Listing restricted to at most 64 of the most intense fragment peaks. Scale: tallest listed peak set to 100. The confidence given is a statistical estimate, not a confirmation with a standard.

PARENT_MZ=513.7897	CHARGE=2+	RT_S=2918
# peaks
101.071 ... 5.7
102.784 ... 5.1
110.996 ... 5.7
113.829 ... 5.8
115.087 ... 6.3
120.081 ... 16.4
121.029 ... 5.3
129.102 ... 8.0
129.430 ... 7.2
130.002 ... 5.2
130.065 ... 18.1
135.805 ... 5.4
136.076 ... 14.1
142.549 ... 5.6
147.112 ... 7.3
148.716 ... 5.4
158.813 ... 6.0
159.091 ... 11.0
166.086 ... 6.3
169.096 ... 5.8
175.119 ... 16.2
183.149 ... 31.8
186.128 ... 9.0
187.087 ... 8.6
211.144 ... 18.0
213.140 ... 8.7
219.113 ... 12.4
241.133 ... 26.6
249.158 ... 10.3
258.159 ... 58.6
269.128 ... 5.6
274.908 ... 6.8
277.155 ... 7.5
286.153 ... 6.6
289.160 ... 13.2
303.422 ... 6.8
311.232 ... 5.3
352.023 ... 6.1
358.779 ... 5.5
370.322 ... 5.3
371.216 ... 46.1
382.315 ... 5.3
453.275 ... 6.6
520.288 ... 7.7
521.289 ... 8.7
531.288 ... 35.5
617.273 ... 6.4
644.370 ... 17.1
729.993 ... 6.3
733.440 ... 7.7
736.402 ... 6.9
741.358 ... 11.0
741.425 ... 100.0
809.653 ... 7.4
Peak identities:
mz,ion
159.091,immonium W
175.119,y1+
183.149,internal PL-CO
211.144,internal PL
258.159,a2+
286.153,b2+
289.160,y2+
371.216,y6++
531.288,y4+
644.370,y5+
741.425,y6+
Rank 1: WVPLLENR
Reliability: very strong
Molecular formula: C48H75N13O12
Calculated monoisotopic mass: 1025.5658 Da
Precursor error: -0.9 ppm
Source protein: Polyphosphate glucokinase (ppgK, P9WIN1)
Protein positions: 231-238
Organism: Mycobacterium tuberculosis
Observed mass: 1025.565 Da
Residues the ladder does not order: W1-V2, L5-E6

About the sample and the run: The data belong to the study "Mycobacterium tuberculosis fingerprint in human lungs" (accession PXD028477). The study's record names Homo sapiens and Mycobacterium tuberculosis H37Rv. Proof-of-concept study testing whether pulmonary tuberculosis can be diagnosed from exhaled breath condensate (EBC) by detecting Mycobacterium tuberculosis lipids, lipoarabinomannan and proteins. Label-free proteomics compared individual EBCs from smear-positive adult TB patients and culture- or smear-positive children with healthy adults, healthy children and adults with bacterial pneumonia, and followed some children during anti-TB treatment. The sample: material: exhaled breath condensate; extract: total protein, trypsin digest. Digestion was done with trypsin. The instrument used was Q Exactive HF-X.